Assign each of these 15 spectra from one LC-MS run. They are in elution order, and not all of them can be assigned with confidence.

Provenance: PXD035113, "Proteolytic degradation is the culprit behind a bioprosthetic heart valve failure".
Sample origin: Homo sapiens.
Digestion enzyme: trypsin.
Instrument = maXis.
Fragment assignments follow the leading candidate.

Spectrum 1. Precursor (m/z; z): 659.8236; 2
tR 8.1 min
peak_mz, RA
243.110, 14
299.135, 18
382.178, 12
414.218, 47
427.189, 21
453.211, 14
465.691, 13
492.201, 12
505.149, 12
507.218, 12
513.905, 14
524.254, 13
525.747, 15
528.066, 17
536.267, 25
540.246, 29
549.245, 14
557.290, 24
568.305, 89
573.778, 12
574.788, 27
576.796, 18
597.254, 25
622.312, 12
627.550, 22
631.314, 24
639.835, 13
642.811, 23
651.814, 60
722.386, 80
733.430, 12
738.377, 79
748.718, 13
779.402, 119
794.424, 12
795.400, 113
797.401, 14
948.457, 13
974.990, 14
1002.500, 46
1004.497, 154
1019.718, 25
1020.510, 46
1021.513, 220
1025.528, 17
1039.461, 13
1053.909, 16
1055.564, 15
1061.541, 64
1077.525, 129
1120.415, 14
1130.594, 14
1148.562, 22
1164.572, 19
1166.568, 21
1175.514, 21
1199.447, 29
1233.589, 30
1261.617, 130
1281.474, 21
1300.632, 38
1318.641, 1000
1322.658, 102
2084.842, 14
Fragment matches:
- b_4, 299.135
- int PQGP(ox)G, 453.211
- b_6-NH3, 507.218
- b_6, 524.254
- y_6, 568.305
- y_13-H2O 2+, 573.778
- y_14-H2O 2+, 622.312
- y_14 2+, 631.314
- y_8, 738.377
- y_9, 795.400
- y_11, 1020.510
- y_12, 1077.525
- y_13, 1164.572
- y_14, 1261.617
- precursor, 1318.641
Candidate: GPSGPQGP(ox)GGPP(ox)GPK
Certainty: medium
Measured neutral mass: 1317.633 Da

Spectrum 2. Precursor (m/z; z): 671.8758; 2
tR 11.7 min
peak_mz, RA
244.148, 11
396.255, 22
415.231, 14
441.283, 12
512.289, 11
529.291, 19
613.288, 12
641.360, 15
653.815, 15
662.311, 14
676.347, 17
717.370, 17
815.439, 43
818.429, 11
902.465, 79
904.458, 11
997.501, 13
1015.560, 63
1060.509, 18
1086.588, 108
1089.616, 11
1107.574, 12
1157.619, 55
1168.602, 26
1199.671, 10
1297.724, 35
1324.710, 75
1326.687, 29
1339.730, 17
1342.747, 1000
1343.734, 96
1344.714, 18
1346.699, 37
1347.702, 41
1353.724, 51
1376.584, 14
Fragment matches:
- b_4, 441.283
- y_8, 815.439
- y_9, 902.465
- y_10, 1015.560
- y_11, 1086.588
- y_12, 1157.619
- precursor, 1342.747
Candidate: K(cam)AAISGENAGLVR
Certainty: very low
Also possible: (cam)-KAAISGENAGLVR - very low
Measured neutral mass: 1341.737 Da

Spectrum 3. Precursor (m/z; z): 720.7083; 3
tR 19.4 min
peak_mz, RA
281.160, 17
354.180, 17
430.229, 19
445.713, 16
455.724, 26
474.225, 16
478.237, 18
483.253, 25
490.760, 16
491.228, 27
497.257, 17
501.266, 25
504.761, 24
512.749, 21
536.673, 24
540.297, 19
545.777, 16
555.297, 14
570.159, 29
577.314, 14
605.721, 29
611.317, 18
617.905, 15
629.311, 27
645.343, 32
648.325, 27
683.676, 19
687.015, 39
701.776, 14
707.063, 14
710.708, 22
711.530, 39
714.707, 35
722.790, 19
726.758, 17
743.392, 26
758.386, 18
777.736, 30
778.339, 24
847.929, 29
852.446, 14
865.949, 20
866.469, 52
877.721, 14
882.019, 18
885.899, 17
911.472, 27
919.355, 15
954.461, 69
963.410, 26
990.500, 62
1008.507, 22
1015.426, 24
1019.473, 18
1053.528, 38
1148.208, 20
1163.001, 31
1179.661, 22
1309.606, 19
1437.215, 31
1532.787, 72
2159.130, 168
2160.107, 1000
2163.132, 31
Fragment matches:
- b_6-H2O 2+, 354.180
- y_4, 430.229
- y_5-H2O, 483.253
- y_5, 501.266
- b_9 2+, 504.761
- b_10-NH3 2+, 545.777
- y_6-H2O, 611.317
- b_12-H2O 2+, 645.343
- precursor-H2O 3+, 714.707
- y_15-NH3 2+, 758.386
- b_16 2+, 865.949
- y_9, 954.461
- b_9-H2O, 990.500
- b_9, 1008.507
- y_10, 1053.528
- y_15, 1532.787
- precursor, 2160.107
Candidate: LDRQDPPSVVVTSHQAPGEK
Certainty: fairly high
Monoisotopic mass: 2159.0971 Da | Precursor mass error: +2.8 ppm | Cleavages seen: 6 of 19 | Measured neutral mass: 2159.103 Da

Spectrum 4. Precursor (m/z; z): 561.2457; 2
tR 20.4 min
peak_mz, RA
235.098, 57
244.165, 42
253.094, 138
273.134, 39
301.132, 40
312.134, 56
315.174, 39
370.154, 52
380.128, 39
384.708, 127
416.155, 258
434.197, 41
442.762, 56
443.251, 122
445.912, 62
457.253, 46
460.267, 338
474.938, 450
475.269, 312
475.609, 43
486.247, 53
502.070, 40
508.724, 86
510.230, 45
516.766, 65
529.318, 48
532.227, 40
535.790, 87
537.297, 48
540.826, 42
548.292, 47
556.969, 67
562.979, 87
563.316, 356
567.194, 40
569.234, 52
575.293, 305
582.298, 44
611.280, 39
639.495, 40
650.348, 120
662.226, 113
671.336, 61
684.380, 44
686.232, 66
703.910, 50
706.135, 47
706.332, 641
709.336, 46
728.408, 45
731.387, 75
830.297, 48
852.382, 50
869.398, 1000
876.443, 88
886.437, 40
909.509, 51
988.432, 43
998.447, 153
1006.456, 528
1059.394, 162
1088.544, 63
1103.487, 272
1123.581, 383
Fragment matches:
- b_2, 253.094
- int HY-CO, 273.134
- int HY, 301.132
- b_3, 416.155
- y_3, 460.267
- y_4, 575.293
- b_5, 662.226
- y_5, 706.332
- b_6-H2O, 830.297
- y_6-NH3, 852.382
- y_6, 869.398
- y_7-H2O, 988.432
- y_7, 1006.456
Candidate: DHYMDWVR
Certainty: high
Monoisotopic mass: 1120.4760 Da | Precursor mass error: +0.7 ppm | Cleavages seen: 5 of 7 | Measured neutral mass: 1120.477 Da

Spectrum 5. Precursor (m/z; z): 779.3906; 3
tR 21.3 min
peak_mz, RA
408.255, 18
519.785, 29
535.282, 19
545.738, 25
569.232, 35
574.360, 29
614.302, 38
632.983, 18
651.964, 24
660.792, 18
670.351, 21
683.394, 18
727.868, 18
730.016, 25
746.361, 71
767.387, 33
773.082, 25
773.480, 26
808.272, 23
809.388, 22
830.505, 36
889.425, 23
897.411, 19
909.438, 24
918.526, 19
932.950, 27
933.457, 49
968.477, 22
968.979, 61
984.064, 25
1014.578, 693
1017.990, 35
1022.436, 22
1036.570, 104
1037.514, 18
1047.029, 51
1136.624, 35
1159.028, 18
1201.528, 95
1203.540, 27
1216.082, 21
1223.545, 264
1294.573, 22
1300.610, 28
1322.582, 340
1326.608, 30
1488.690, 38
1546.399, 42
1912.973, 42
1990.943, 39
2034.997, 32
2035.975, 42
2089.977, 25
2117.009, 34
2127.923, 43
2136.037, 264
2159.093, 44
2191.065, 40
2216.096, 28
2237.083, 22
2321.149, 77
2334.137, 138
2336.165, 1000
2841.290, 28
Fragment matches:
- b_11-H2O 2+, 545.738
- y_7, 773.480
- y_8, 830.505
- y_17 2+, 889.425
- y_18 2+, 932.950
- y_18 2+ 13C, 933.457
- y_19 2+, 968.477
- y_10, 1014.578
- y_20 2+, 1017.990
- b_13, 1322.582
- y_20, 2034.997
- y_21, 2136.037
- y_22, 2237.083
- precursor, 2336.165
Candidate: VTTVASHTSDSDVPSGVTEVVVK with a sodium ion in place of a proton (+21.982 Da); the site is not settled
Certainty: low
Measured neutral mass: 2335.150 Da

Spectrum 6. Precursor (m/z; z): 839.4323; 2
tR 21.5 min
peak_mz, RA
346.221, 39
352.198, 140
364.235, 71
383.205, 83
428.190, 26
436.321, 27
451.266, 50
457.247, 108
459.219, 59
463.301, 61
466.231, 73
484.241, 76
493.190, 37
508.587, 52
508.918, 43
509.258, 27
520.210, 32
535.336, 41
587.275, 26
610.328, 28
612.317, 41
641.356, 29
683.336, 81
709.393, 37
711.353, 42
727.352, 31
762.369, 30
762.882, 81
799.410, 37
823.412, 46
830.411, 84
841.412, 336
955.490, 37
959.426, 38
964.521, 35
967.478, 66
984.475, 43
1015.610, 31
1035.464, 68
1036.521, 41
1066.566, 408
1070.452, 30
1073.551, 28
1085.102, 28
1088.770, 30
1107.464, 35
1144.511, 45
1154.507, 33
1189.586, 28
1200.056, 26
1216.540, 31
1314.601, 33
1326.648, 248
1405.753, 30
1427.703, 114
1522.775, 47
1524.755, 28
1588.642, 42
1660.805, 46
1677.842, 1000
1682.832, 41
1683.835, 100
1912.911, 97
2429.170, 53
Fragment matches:
- b_3-H2O, 346.221
- y_3, 352.198
- b_3, 364.235
- y_4, 451.266
- int PYVP, 457.247
- b_4, 463.301
- b_9 2+, 484.241
- b_7, 823.412
- precursor-H2O 2+, 830.411
- b_9, 967.478
- y_9, 984.475
- y_10, 1144.511
- y_12, 1314.601
- b_12, 1326.648
- y_13, 1427.703
- b_14, 1522.775
- precursor, 1677.842
Candidate: HIIVAC(cam)EGSPYVPVH
Certainty: fairly high
Monoisotopic mass: 1676.8345 Da | Precursor mass error: +9.3 ppm | Cleavages seen: 10 of 14 | Measured neutral mass: 1676.850 Da

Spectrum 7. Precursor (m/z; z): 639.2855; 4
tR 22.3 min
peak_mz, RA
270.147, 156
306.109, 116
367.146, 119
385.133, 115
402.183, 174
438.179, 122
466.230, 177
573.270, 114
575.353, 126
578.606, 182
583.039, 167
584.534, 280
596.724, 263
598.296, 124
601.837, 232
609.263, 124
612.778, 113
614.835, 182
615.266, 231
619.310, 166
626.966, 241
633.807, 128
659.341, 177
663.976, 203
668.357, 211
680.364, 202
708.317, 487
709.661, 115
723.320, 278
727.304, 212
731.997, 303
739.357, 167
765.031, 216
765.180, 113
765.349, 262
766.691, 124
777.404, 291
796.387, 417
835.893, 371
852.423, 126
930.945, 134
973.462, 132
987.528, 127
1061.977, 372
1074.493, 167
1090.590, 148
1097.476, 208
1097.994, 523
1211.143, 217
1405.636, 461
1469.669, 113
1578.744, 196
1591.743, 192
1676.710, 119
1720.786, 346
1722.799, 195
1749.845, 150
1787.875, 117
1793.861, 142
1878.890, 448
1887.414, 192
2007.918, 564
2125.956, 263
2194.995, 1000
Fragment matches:
- y_4, 466.230
- y_10 2+, 601.837
- y_16 3+, 626.966
- y_11 2+, 659.341
- y_6, 680.364
- y_18 3+, 708.317
- y_19 3+, 731.997
- y_12 2+, 739.357
- y_20 3+, 765.031
- y_13 2+, 796.387
- y_16-H2O 2+, 930.945
- y_8, 987.528
- y_18 2+, 1061.977
- y_19 2+, 1097.476
- y_13, 1591.743
- y_14, 1720.786
- y_16, 1878.890
- y_17, 2007.918
Candidate: TC(cam)VADESAENC(cam)DKSLH(cam)TLFGDK
Certainty: medium
Measured neutral mass: 2553.113 Da

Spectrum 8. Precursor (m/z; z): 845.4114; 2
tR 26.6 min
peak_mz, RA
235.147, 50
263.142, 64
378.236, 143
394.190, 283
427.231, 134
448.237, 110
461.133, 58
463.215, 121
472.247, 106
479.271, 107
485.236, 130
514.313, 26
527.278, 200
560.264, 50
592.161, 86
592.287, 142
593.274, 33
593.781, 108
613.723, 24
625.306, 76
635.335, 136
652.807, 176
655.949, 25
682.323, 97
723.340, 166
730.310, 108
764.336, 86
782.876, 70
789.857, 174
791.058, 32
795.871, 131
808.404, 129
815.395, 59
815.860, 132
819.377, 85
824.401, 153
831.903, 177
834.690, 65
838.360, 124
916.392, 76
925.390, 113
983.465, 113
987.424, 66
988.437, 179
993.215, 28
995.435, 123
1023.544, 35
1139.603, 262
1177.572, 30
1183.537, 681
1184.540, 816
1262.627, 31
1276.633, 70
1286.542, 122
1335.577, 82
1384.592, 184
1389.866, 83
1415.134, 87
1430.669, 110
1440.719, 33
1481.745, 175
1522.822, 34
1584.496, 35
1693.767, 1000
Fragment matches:
- a_2, 235.147
- b_2, 263.142
- y_3, 448.237
- y_10 2+, 592.287
- y_6, 819.377
- y_7, 916.392
- y_8, 987.424
- y_10, 1183.537
- y_10 13C, 1184.540
- b_12-H2O, 1384.592
Candidate: YVMLPVAD(-h2o)QDQC(cam)IR
Certainty: low
Measured neutral mass: 1688.808 Da

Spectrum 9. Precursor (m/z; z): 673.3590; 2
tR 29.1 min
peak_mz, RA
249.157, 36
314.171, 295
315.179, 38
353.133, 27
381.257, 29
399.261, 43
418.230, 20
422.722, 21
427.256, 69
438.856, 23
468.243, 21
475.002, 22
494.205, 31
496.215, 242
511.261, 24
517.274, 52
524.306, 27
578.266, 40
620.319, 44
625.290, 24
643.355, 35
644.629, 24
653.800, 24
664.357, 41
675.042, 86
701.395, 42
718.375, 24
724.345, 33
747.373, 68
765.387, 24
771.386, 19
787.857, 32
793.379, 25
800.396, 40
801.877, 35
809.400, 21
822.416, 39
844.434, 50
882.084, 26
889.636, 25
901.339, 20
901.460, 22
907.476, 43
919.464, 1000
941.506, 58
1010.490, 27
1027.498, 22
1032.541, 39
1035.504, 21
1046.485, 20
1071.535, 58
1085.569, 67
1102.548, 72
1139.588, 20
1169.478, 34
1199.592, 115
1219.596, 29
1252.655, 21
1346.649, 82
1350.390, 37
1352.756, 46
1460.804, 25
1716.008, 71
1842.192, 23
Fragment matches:
- b_3, 314.171
- a_4, 399.261
- b_4, 427.256
- y_5, 496.215
- b_5, 524.306
- precursor-H2O 2+, 664.357
- y_8, 822.416
- y_9-H2O, 901.460
- y_9, 919.464
- y_10, 1032.541
- b_12-H2O, 1252.655
Candidate: VDVIPVNLPGEHG
Certainty: medium
Measured neutral mass: 1344.703 Da

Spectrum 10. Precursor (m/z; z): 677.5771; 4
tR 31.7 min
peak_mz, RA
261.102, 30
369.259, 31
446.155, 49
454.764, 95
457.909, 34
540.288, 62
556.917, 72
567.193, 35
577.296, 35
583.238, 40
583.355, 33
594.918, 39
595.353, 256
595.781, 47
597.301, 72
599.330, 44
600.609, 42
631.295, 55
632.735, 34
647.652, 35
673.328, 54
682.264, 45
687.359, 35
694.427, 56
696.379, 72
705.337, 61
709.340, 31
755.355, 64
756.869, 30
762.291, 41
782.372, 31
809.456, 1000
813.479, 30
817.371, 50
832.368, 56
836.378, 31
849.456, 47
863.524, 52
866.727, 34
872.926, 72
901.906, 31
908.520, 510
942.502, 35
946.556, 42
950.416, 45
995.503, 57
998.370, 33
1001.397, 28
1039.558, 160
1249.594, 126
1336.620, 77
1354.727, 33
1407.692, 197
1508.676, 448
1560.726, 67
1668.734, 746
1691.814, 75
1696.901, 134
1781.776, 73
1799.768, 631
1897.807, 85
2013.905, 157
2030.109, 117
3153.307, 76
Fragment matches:
- b_3, 369.259
- b_8 2+, 454.764
- y_13 3+, 556.917
- b_5, 595.353
- precursor-NH3 4+, 673.328
- b_6, 694.427
- b_7, 809.456
- y_20 3+, 832.368
- b_8, 908.520
- b_9, 1039.558
- y_10, 1336.620
- y_12, 1508.676
- y_13, 1668.734
- y_14-H2O, 1781.776
- y_14, 1799.768
- y_16, 2013.905
Candidate: LVRPEVDVMC(cam)TAFH(cam)DNEETFLK
Certainty: very low
Also possible: LVRPEVDVMC(cam)TAFHDNEE(cam)TFLK - very low; LVRPEVDVMC(cam)TAFHDNE(cam)ETFLK - very low; LVRPEVDVMC(cam)TAFHD(cam)NEETFLK - very low
Measured neutral mass: 2706.279 Da

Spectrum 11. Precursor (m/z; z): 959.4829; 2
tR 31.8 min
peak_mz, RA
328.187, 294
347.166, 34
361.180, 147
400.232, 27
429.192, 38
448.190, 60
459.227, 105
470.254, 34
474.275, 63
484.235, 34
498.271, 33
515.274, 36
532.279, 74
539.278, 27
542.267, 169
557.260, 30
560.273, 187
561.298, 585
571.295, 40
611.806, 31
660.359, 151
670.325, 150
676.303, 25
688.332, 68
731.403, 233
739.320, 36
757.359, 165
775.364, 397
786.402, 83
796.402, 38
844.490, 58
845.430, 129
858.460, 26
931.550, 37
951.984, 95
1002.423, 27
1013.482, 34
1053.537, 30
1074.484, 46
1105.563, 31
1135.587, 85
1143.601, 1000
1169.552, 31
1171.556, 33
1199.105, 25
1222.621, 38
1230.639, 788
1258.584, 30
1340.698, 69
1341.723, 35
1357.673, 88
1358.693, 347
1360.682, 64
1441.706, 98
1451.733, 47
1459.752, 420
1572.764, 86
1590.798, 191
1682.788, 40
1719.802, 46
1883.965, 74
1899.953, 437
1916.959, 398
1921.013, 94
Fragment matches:
- b_3, 328.187
- y_3, 361.180
- int MTQS, 448.190
- b_4, 459.227
- y_4, 474.275
- y_10-NH3 2+, 515.274
- a_5, 532.279
- b_5-H2O, 542.267
- b_5, 560.273
- y_5, 561.298
- y_6, 660.359
- b_6-H2O, 670.325
- b_6, 688.332
- y_7, 731.403
- b_7-H2O, 757.359
- b_7, 775.364
- y_8, 844.490
- y_16 2+, 845.430
- b_10, 1074.484
- y_11, 1143.601
- b_11-H2O, 1169.552
- y_12, 1230.639
- b_12, 1258.584
- y_13-H2O, 1340.698
- b_13, 1357.673
- y_13, 1358.693
- y_14-H2O, 1441.706
- y_14, 1459.752
- y_15-H2O, 1572.764
- y_15, 1590.798
Candidate: DIVMTQSPDSLAVSLGER
Certainty: high
Monoisotopic mass: 1916.9513 Da | Precursor mass error: -0.0 ppm | Cleavages seen: 12 of 17 | Measured neutral mass: 1916.951 Da

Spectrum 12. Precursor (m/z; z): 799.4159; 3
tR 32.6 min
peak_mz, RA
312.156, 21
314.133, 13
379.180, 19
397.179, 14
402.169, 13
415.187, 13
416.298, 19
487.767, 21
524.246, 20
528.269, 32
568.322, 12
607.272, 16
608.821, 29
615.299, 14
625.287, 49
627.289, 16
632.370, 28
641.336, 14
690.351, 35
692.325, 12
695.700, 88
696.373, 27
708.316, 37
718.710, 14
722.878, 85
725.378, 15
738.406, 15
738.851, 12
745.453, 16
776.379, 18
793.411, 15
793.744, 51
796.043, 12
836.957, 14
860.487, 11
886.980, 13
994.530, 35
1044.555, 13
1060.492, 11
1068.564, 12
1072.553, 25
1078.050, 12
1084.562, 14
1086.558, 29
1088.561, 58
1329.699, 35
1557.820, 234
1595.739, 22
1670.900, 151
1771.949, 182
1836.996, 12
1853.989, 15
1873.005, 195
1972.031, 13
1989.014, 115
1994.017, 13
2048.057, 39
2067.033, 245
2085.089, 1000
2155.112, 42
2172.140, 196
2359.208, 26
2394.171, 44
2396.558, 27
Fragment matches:
- b_3, 312.156
- int PDT, 314.133
- y_3, 416.298
- y_8 2+, 487.767
- int PDTTL, 528.269
- b_6-H2O, 607.272
- y_10 2+, 608.821
- b_6, 625.287
- y_5, 632.370
- y_18 3+, 695.700
- b_7-H2O, 708.316
- y_12 2+, 722.878
- y_6, 745.453
- precursor-H2O 3+, 793.411
- precursor-NH3 3+, 793.744
- y_7, 860.487
- y_17 2+, 994.530
- y_19-NH3 2+, 1078.050
- y_19 2+, 1086.558
- y_9, 1088.561
- y_11, 1329.699
- y_13, 1557.820
- y_14, 1670.900
- y_15, 1771.949
- y_16, 1873.005
- y_18-H2O, 2067.033
- y_18, 2085.089
- y_19-NH3, 2155.112
- y_19, 2172.140
Candidate: (pyro)-EISPDTTLLDLQNNDISELRK
Certainty: medium
Measured neutral mass: 2395.226 Da

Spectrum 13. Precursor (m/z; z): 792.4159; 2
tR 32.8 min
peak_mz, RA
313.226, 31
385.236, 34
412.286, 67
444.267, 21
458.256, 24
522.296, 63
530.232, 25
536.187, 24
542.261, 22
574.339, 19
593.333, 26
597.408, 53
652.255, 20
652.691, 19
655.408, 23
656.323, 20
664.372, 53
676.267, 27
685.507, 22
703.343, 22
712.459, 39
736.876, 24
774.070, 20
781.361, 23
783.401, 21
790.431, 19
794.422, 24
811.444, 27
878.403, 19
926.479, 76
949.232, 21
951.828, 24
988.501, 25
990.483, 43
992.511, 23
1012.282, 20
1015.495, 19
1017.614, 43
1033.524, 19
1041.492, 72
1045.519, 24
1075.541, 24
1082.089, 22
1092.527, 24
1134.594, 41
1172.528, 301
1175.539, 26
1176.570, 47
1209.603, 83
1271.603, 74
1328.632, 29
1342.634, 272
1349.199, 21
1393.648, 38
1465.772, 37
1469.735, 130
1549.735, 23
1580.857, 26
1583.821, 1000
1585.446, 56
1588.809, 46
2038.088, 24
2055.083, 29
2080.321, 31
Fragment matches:
- b_3, 313.226
- b_4, 412.286
- y_4, 522.296
- y_5, 593.333
- y_6, 664.372
- precursor-H2O 2+, 783.401
- y_7-NH3, 794.422
- y_7, 811.444
- y_8, 926.479
- y_9, 1041.492
- b_10-NH3, 1045.519
- y_10, 1172.528
- b_11, 1209.603
- y_11, 1271.603
- y_12, 1342.634
- precursor, 1583.821
Candidate: LKAVMDDFAAFVEK
Certainty: high
Monoisotopic mass: 1582.8065 Da | Precursor mass error: +6.8 ppm | Cleavages seen: 10 of 13 | Measured neutral mass: 1582.817 Da

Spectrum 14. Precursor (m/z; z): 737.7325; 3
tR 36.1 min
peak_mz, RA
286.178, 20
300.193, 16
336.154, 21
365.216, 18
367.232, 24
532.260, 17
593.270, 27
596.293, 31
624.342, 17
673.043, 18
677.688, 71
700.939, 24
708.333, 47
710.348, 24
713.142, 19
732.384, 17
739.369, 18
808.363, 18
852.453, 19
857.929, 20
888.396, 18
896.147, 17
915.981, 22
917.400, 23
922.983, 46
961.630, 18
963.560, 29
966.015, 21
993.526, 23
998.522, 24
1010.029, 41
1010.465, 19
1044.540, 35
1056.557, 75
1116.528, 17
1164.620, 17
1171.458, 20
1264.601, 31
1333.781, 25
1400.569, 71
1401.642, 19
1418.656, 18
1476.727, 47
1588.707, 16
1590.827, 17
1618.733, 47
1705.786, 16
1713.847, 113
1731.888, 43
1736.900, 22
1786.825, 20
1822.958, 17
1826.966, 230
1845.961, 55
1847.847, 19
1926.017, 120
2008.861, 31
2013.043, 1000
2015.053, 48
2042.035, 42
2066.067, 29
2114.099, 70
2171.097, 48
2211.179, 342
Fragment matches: none
Candidate: unassigned
Measured neutral mass: 2210.176 Da

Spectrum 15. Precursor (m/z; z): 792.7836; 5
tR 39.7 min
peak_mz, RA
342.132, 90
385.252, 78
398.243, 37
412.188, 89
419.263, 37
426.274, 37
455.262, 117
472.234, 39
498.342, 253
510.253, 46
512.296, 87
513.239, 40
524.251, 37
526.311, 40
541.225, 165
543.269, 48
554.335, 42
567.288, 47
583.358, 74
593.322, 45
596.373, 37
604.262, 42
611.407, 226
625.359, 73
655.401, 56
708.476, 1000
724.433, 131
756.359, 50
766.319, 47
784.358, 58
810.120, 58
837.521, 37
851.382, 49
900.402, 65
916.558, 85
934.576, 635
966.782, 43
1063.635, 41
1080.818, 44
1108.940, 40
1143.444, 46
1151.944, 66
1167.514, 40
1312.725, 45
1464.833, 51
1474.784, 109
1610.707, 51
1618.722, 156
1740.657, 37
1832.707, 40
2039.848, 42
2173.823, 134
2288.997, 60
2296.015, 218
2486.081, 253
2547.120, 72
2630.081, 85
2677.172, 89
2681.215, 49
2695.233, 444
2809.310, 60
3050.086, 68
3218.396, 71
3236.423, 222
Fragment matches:
- int PED, 342.132
- y_3, 385.252
- b_4, 398.243
- y_7 2+, 419.263
- b_5, 455.262
- y_4, 498.342
- int PGEQE, 541.225
- b_6, 554.335
- y_6, 708.476
- b_8, 724.433
- y_7, 837.521
- y_8-H2O, 916.558
- y_8, 934.576
- y_9, 1063.635
- y_13, 1474.784
- y_28 2+, 1618.722
- b_23, 2486.081
- y_23-H2O, 2677.172
- y_23, 2695.233
- y_28-H2O, 3218.396
- y_28, 3236.423
Candidate: VVAQGVGIPEDSIFTM(ox)ADRGEC(cam)VPGEQEPEPILIPR and a calcium ion in place of two protons (+37.947 Da), position not fixed by the fragments
Certainty: very low
Also possible: VVAQGVGIP(ox)EDSIFTMADRGEC(cam)VPGEQEPEPILIPR + a calcium ion in place of two protons (+37.947 Da) (site open) - very low; VVAQGVGIPEDSIFTMADRGEC(cam)VP(ox)GEQEPEPILIPR, carrying a calcium ion in place of two protons (+37.947 Da) at an undetermined site - very low
Measured neutral mass: 3958.882 Da